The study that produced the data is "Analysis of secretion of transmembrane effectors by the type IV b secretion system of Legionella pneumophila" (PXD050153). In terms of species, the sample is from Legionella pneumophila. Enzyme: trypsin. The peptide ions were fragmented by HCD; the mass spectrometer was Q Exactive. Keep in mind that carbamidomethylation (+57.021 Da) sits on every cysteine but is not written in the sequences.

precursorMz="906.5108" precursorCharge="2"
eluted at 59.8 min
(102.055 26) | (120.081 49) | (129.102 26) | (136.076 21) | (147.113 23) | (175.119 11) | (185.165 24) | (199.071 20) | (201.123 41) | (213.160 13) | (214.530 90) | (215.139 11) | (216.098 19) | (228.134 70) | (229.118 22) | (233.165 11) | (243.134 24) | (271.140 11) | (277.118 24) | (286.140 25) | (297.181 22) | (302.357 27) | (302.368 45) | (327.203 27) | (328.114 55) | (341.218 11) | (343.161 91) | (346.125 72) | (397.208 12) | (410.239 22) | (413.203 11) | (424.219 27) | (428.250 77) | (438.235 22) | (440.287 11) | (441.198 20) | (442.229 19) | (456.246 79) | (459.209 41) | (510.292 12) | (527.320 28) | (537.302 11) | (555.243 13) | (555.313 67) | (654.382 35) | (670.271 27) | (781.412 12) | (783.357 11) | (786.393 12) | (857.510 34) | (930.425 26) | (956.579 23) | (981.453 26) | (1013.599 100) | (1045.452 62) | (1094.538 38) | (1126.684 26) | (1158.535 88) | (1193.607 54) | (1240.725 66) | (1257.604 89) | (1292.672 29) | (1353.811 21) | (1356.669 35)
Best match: ESEIINLGVQLNLIEK
Reliability: high, 99%
PTMs: none
Molecular formula: C80H138N20O27
Monoisotopic mass: 1811.0040 Da
Bonds covered: 8 of 15
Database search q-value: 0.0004
Measured neutral mass: 1811.007 Da
Annotated peaks: 102.06: a1, 129.10: y1-H2O, 147.11: y1, 199.07: b2-H2O, 328.11: b3-H2O, 341.22: internal-IIN, 346.13: b3, 441.20: b4-H2O, 459.21: b4, 781.41: b7-H2O, 857.51: y7, 956.58: y8, 1013.60: y9, 1126.68: y10, 1240.73: y11, 1353.81: y12
Apparently also in the isolation window: DLGGLVVIDFIDM[Oxidation]SSSK (2+), giving 229.12: b2, 286.14: b3, 343.16: b4, 456.25: b5, 555.24: y5, 555.31: b6, 654.38: b7, 670.27: y6, 783.36: y7, 930.43: y8, 1045.45: y9, 1158.54: y10, 1257.60: y11, 1356.67: y12